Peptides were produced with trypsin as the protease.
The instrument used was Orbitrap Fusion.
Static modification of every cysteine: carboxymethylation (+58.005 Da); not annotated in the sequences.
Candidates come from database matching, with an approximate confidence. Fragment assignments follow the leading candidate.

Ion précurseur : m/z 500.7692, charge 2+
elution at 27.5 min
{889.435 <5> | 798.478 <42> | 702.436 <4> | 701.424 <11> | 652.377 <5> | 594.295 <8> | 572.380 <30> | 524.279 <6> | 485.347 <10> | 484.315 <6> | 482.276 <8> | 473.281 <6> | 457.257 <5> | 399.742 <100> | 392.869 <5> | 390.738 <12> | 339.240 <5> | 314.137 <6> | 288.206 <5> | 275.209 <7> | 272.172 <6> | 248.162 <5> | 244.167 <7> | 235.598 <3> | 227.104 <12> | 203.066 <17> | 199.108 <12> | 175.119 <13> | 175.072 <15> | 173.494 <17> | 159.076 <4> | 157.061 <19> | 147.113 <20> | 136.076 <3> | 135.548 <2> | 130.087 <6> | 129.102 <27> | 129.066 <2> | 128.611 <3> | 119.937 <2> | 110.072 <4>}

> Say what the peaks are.
147.113 -> y1; 275.209 -> y2; 485.347 -> y4; 572.380 -> y5; 701.424 -> y6; 798.478 -> y7; 399.742 -> y7++; 457.257 -> y8++; 203.066 -> b2; 129.102 -> y1-H2O; 130.087 -> y1-NH3; 390.738 -> y7-H2O++; 175.072 -> a2; 199.108 -> int(PE-CO); 227.104 -> int(PE); 314.137 -> int(PES); 339.240 -> int(PIK); 524.279 -> int(PESPI)

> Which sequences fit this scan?
SDPESPIKK (0.99)

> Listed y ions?
y1, y2, y4, y5, y6, y7 and y8.

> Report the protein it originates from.
EH domain-binding protein 1 (EHBP1, Q8NDI1), residues 747 to 755.

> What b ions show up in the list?
b2.

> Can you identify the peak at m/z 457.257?
The ion at m/z 457.257 is y8++, corresponding to the last 8 residues (DPESPIKK), charge 2+.